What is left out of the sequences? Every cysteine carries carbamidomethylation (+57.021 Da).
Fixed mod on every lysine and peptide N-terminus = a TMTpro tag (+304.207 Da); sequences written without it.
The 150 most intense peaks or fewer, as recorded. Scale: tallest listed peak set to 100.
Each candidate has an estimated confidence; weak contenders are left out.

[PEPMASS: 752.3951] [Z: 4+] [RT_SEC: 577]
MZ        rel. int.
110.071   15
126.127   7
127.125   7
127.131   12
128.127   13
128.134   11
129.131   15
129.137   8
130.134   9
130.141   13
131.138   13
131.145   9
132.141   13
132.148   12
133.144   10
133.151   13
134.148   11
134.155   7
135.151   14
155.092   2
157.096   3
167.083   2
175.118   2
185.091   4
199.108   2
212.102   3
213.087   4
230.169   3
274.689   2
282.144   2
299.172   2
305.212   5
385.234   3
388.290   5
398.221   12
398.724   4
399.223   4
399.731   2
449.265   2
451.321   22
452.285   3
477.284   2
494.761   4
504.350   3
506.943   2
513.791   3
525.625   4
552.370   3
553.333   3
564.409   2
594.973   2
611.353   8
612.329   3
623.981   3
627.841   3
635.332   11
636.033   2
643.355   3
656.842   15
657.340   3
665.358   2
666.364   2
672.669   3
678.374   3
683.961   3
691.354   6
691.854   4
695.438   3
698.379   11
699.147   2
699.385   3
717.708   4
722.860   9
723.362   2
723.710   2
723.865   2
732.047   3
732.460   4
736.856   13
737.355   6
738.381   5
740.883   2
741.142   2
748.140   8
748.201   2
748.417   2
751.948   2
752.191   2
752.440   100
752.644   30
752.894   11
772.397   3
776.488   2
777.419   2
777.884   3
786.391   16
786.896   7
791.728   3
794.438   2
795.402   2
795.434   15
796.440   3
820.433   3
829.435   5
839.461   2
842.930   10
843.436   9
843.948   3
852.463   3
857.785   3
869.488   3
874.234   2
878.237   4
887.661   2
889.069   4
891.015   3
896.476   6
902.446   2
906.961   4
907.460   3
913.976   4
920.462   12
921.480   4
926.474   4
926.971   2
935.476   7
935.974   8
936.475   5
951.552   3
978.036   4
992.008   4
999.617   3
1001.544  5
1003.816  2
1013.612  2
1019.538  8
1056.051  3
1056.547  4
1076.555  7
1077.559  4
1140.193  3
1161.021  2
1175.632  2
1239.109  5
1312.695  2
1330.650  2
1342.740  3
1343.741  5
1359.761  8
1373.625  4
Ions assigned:
110.071	H immonium
126.127	reporter
127.125	reporter
127.131	reporter
128.127	reporter
128.134	reporter
129.131	reporter
129.137	reporter
130.134	reporter
130.141	reporter
131.138	reporter
131.145	reporter
132.141	reporter
132.148	reporter
133.144	reporter
133.151	reporter
134.148	reporter
134.155	reporter
135.151	reporter
157.096	internal VG
167.083	internal PS-H2O
185.091	internal PS
199.108	internal TP
299.172	internal LQG
305.212	whole tag
398.221	y4²⁺
398.724	y4²⁺ 13C
451.321	y1
611.353	y2
635.332	b3
656.842	b10²⁺
657.340	b10²⁺ 13C
698.379	y3
699.385	y3 13C
736.856	b11²⁺
737.355	b11²⁺ 13C
748.140	precursor-NH3⁴⁺
748.417	b4
777.419	y4-H2O
777.884	b12-NH3²⁺
786.391	b12²⁺
786.896	b12²⁺ 13C
795.434	y4
796.440	y4 13C
842.930	b13²⁺
843.436	b13²⁺ 13C
896.476	y5
902.446	b6-H2O
906.961	b14²⁺
907.460	b14²⁺ 13C
920.462	b6
926.474	b15-H2O²⁺
926.971	b15-H2O²⁺ 13C
935.476	b15²⁺
935.974	b15²⁺ 13C
936.475	b15²⁺ 13C2
992.008	b16²⁺
1019.538	b7
1056.051	b17²⁺
1056.547	b17²⁺ 13C
1076.555	b8
1077.559	b8 13C
1175.632	b9
1312.695	b10
First choice: SNELGDVGVHCVLQGLQTPSCK (confidence 0.99)
Theoretical neutral mass: 3005.5560 Da
Bonds covered: 18 of 21
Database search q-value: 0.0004
From protein: Ribonuclease inhibitor (RNH1, P13489)
Precursor neutral mass: 3005.551 Da
Order taken from the database: S1-E3, G5-D6

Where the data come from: The sample under study is from Homo sapiens. Conditions of this sample: run type: fraction series; material: spinal cord tissue; extract: high-pH reversed-phase peptide fraction; fraction: 05. Cleaved with trypsin. Instrument: Orbitrap Astral (fragmentation by HCD).